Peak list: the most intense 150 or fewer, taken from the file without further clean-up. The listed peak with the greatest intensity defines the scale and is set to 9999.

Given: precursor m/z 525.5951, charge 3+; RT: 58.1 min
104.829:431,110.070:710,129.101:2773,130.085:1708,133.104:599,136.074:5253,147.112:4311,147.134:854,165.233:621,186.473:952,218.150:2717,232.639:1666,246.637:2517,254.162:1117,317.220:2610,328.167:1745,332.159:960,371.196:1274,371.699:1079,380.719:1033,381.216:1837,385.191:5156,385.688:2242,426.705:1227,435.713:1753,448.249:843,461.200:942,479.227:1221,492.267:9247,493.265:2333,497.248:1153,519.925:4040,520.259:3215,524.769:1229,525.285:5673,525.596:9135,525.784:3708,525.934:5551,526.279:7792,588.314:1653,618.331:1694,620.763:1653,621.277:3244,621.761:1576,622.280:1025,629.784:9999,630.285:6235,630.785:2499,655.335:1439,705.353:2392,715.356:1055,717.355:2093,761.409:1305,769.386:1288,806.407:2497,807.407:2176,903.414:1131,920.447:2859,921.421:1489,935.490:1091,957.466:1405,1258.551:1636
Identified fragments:
y1	147.112
y2	218.150
y3	317.220
y5	618.331
y6	705.353
y7	806.407
y8	920.447
b2	254.162
b4	492.267
b4^2+	246.637
b5	655.335
b5^2+	328.167
b6	769.386
b6^2+	385.191
b7^2+	435.713
b8	957.466
b8^2+	479.227
b10	1258.551
b10^2+	629.784
y1-H2O	129.101
y1-NH3	130.085
y8-NH3	903.414
b7-H2O^2+	426.705
b10-NH3^2+	621.277
p-NH3^3+	519.925
p^3+	525.596
Imm-H	110.070
Imm-Y	136.074
p-NH3^3+ isotope	520.259
p^3+ isotope	525.934
b10^2+ isotope	630.285
b10^2+ 2nd isotope	630.785
y7 isotope	807.407
Proposed peptide: RPTHYNTSWDVAK (confidence 99%)
Modifications: none; Elemental formula: C70H103N21O21; Calculated mass: 1573.7637 Da; Intensity explained: 68%; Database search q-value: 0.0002; Neutral mass: 1573.763 Da

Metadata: Yeast (Saccharomyces cerevisiae) strains expressing HA-tagged Tom40 or a Tom40-18 variant were compared with a pdr5-deletion strain carrying the empty p426-ADH vector, four replicates each. The design likely probes proteins associated with the mitochondrial outer membrane translocase Tom40. Experimental condition: organism: Saccharomyces cerevisiae. The proteins had been digested by trypsin. How were the ions fragmented? By HCD.